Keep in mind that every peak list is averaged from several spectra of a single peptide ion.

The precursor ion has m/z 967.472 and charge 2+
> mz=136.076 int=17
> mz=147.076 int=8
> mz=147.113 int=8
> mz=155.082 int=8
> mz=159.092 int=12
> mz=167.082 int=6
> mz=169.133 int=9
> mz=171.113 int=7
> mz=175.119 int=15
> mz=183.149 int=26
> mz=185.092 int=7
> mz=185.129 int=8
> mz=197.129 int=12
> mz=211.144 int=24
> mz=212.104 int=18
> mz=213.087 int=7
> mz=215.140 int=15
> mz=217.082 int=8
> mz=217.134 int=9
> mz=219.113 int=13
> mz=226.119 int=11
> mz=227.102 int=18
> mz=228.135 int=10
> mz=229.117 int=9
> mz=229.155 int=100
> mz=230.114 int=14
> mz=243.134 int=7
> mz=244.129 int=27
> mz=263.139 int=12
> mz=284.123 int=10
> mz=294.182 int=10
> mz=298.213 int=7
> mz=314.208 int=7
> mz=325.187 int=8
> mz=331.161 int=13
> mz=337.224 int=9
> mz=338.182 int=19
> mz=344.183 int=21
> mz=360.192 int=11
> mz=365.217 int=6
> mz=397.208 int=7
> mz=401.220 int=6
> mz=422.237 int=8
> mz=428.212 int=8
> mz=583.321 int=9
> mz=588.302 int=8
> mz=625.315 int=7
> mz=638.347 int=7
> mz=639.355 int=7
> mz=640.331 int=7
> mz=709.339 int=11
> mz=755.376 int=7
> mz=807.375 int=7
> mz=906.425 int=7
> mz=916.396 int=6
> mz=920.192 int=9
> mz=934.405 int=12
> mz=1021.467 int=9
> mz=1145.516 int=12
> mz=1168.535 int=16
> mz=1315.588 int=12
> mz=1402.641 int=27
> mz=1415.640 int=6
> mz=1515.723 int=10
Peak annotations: y1 (175.119); y7 (807.375); y9 (1021.467); y10 (1168.535); y11 (1315.588); y12 (1402.641); y13 (1515.723); b2 (219.113); b4-H2O (401.220)
Proposed sequence: FAVTLSFFDVMEDASVR, probability 99%
Modifications: none
Formula: C88H132N20O27S
Intensity explained: 15%
Backbone bonds with an ion: 8 of 16
Residues the ladder does not order: F1-A2, V3-T4, D9-V10, M11-V16

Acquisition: The biological source of the sample is Escherichia coli. Fragmentation used: HCD.